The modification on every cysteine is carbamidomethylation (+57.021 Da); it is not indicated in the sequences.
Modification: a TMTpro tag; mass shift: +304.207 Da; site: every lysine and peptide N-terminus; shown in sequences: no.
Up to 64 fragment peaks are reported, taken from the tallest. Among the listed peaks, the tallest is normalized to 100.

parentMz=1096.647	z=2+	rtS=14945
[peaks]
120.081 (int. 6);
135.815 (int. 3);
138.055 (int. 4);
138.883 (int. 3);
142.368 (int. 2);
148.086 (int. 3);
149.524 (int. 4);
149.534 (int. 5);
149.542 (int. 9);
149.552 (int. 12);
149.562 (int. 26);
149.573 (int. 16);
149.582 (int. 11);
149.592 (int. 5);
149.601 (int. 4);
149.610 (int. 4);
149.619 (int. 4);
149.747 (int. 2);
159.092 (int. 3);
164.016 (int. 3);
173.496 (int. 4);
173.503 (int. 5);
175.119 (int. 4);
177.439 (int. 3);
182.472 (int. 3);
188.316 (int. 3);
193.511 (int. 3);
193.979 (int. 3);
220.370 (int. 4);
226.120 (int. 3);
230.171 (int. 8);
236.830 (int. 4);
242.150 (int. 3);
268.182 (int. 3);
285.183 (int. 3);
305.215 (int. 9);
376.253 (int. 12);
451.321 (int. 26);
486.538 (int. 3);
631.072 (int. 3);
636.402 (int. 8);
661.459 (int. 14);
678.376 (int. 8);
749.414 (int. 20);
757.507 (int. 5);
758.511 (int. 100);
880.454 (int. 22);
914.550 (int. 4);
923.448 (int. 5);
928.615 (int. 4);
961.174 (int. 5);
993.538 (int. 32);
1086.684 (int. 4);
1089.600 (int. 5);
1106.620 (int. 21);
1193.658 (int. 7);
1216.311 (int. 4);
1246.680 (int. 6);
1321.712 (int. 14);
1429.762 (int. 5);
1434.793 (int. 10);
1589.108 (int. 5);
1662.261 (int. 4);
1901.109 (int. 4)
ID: ASTNAMLISAGLPPLK
Confidence in the match: 99%
Also possible: none close
Mods: only the fixed ones
Calculated monoisotopic mass: 2191.2896 Da
Bond coverage: 12 of 15
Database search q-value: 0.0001
Protein match: ATP-dependent RNA helicase DHX15 (Dhx15, O35286)
Taxon: Mus musculus
Observed mass: 2191.279 Da
Peaks accounted for: internal AGL (242.150) | intact tag (305.215) | b1 (376.253) | y1 (451.321) | y3 (661.459) | b4 (678.376) | b5 (749.414) | y4 (758.511) | b6 (880.454) | y6 (928.615) | b7 (993.538) | y8 (1086.684) | b8-NH3 (1089.600) | b8 (1106.620) | b9 (1193.658) | b10-H2O (1246.680) | b11 (1321.712) | b12 (1434.793)

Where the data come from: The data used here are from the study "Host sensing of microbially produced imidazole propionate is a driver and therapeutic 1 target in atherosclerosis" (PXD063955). Sampled organism(s): Mus musculus. The proteins had been digested by trypsin. MS/MS on Orbitrap Fusion, fragmentation by HCD.